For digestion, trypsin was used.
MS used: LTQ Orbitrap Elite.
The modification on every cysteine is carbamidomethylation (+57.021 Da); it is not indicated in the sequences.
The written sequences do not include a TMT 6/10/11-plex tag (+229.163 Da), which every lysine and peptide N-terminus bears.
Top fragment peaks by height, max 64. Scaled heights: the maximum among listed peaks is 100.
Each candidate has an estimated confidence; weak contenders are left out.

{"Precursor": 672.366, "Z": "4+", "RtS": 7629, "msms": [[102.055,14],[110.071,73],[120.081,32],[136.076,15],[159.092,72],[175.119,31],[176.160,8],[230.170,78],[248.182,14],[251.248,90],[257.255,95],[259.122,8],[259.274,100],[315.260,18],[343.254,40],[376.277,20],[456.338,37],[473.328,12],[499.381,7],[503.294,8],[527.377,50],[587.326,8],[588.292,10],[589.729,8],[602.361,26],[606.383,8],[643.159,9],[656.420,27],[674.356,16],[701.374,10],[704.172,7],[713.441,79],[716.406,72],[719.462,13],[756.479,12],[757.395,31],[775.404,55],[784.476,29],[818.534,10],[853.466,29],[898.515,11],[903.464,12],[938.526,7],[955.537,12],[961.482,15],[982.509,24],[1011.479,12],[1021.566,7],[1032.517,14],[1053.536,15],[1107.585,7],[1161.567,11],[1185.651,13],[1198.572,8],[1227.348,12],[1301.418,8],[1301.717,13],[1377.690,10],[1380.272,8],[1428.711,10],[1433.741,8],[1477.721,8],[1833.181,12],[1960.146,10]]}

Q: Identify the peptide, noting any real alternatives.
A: IIAEGANGPTTMGADKIFHER (confidence 0.99)

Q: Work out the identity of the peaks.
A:
| m/z | ion |
|---|---|
| 713.441 | b5 |
| 230.170 | cleaved tag |
| 110.071 | immonium H |
| 527.377 | b3 |
| 343.254 | b1 |
| 456.338 | b2 |
| 120.081 | immonium F |
| 175.119 | y1 |
| 784.476 | b6 |
| 656.420 | b4 |
| 315.260 | a1 |
| 102.055 | immonium E |
| 1301.717 | y9 |
| 756.479 | a6 |
| 955.537 | b8 |
| 898.515 | b7 |
| 701.374 | y5 |
| 588.292 | y4 |
| 587.326 | y7++ |
| 499.381 | a3 |